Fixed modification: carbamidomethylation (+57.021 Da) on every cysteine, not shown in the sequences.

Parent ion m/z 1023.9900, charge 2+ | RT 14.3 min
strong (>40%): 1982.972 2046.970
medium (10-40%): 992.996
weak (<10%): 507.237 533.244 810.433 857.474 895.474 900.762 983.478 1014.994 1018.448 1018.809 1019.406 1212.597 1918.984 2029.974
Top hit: M[Oxidation]KQEPVKPEEGRDM[Oxidation]ANR
Assignment confidence: toss-up, 60%
Alternative assignments: anything else - toss-up, 40%
Precursor neutral mass: 2045.965 Da
Fragment annotation: y4+ at 507.237; b4+ at 533.244; precursor-H2O++ at 1014.994; b10+ at 1212.597; precursor+ at 2046.970

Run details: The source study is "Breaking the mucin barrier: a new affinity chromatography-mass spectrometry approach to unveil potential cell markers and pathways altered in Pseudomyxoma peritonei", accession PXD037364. Organisms in this study: Homo sapiens and Trypanosoma cruzi cruzi. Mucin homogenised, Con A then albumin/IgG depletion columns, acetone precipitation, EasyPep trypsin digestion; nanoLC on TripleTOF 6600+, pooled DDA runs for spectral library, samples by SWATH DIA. The digesting enzyme was trypsin. Analysis was carried out on TripleTOF 6600.